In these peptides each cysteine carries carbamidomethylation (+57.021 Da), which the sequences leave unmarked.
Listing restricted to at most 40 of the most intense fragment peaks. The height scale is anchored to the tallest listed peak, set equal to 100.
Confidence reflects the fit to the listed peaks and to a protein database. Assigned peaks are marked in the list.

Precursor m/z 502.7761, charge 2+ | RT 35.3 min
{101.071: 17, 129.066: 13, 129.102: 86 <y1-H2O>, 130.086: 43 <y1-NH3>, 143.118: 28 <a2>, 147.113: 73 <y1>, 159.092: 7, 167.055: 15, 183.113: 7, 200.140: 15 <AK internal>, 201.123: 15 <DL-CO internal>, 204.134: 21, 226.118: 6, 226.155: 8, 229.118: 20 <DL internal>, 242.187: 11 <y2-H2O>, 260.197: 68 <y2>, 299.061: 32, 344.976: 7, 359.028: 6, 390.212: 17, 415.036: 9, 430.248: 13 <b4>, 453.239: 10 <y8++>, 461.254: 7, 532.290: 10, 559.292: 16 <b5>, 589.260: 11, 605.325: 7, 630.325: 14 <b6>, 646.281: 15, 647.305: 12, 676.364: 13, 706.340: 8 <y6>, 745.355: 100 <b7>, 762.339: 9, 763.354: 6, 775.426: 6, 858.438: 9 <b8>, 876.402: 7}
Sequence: VAKMEADLK, 0.99
Modifications: none; Formula: C43H77N11O14S; Theoretical neutral mass: 1003.5372 Da; Bond coverage: 7 of 8; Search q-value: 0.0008; Neutral mass: 1003.538 Da; Residues whose order the peaks leave open: A2-K3

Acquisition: Proteins were proteolysed with trypsin. Note that the instrument was Q Exactive.